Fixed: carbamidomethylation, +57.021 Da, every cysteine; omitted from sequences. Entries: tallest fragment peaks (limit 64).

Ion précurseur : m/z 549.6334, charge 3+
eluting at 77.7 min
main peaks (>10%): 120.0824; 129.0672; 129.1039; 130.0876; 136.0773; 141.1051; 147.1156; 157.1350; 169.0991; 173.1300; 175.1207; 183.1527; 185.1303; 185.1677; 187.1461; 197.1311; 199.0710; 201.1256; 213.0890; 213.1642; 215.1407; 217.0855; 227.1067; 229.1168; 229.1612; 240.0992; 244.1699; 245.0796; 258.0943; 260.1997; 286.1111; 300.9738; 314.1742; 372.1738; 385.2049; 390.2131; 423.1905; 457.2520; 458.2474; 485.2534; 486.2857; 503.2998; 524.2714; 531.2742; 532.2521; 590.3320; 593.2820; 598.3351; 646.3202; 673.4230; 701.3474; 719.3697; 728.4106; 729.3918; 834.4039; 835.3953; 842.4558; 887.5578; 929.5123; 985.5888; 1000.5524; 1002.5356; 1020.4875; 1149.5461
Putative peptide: AIELATTLDESLTNR (confidence 99%)
Modifications: none; Molecular formula: C69H119N19O27; Monoisotopic mass: 1645.8523 Da; Matched intensity: 21%; Cleavages seen: 8 of 14; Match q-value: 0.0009
Fragment annotation: 175.1207 y1 | 390.2131 y3 | 503.2998 y4 | 590.3320 y5 | 719.3697 y6 | 834.4039 y7 | 185.1303 b2 | 314.1742 b3 | 157.1350 a2

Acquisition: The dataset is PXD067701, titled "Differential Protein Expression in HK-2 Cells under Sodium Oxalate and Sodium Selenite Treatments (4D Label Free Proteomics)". Sample origin: Homo sapiens. The sample: strain: HK-2; material: cells. Digestion enzyme: trypsin. MS2 spectra: HCD, acquired on Q Exactive.